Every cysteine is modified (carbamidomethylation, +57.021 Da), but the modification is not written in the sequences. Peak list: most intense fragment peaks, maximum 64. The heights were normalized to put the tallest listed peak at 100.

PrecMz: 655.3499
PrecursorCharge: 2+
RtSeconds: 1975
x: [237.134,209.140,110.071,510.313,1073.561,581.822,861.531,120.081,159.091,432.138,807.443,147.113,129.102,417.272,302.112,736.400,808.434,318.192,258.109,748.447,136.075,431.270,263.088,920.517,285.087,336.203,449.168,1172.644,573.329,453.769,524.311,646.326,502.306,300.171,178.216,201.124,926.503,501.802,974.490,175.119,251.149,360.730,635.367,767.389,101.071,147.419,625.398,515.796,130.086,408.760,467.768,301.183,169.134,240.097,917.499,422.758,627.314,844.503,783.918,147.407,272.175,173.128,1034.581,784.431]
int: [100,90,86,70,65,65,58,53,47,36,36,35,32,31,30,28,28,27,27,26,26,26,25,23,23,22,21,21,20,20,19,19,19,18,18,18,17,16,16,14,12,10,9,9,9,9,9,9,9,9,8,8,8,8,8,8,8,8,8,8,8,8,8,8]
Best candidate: HVVKNGLLWDE (0.99)
Modified residues: none; Elemental formula: C60H92N16O17; Error: +2.0 ppm; Cleavages seen: 8 of 10; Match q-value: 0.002; Measured neutral mass: 1308.685 Da; Stretches of unproven order: K4-G6
Annotation: 237.13 is b(2) | 209.14 is a(2) | 110.07 is immonium H | 1073.56 is y(9) | 581.82 is b(10)++ | 861.53 is b(8) | 159.09 is immonium W | 302.11 is int. WD | 748.45 is b(7) | 431.27 is b(8)++ | 263.09 is y(2) | 336.20 is b(3) | 449.17 is y(3) | 1172.64 is y(10) | 524.31 is b(9)++ | 300.17 is int. LW | 974.49 is y(8) | 635.37 is b(6) | 515.80 is b(9)-NH3++ | 422.76 is b(8)-NH3++ | 844.50 is b(8)-NH3 | 272.18 is int. LW-CO

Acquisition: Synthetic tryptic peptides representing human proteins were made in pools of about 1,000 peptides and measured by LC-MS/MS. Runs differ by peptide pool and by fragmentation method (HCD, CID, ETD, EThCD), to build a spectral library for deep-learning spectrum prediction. Sample conditions: run type: standard; material: synthetic tryptic peptide pool. Spectra were acquired by HCD fragmentation; the instrument was Orbitrap Fusion ETD. Source: synthetic peptides.